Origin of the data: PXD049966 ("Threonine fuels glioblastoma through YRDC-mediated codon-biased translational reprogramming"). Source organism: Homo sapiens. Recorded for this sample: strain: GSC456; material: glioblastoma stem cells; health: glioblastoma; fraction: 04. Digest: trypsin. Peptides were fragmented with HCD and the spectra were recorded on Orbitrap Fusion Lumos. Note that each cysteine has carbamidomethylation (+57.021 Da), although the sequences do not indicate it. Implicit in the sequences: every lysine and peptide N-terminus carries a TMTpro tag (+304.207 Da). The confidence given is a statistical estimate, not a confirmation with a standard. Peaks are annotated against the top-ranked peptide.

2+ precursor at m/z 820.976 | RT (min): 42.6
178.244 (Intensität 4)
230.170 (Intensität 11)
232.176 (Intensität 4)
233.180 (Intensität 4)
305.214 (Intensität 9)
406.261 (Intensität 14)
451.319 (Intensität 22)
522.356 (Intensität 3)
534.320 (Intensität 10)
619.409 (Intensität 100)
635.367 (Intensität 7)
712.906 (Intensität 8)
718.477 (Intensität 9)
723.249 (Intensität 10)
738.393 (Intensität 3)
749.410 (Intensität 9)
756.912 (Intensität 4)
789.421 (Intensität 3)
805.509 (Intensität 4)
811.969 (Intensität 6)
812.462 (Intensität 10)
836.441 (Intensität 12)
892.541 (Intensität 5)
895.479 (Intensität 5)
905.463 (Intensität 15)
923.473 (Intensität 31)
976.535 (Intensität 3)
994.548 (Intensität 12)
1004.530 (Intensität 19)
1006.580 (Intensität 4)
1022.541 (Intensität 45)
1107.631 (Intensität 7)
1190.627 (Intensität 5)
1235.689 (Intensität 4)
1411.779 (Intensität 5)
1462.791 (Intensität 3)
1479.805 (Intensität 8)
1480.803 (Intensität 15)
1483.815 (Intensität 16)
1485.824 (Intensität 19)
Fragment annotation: 451.319 (y1 +K) | 522.356 (y2 +A) | 619.409 (y3 +P) | 718.477 (y4 +V) | 805.509 (y5 +S) | 892.541 (y6 +S) | 1006.580 (y7 +N) | 1107.631 (y8 +T) | 1235.689 (y9 +Q) | 406.261 (b1 +T) | 534.320 (b2 +Q) | 635.367 (b3 +T) | 749.410 (b4 +N) | 836.441 (b5 +S) | 923.473 (b6 +S) | 1022.541 (b7 +V) | 1190.627 (b9 +PA) | 905.463 (b6-H2O) | 1004.530 (b7-H2O) | 895.479 (a6) | 994.548 (a7) | 811.969 (precursor-H2O++) | 812.462 (precursor-NH3++) | 305.214 (whole tag)
Top candidate: TQTNSSVPAK
Certainty: 0.99
Alternative assignments: none in contention
Mods: only the fixed ones | Elemental formula: C58[13C]14H123N15[15N]4O23 | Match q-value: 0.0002 | Organism: Homo sapiens | Order taken from the database: none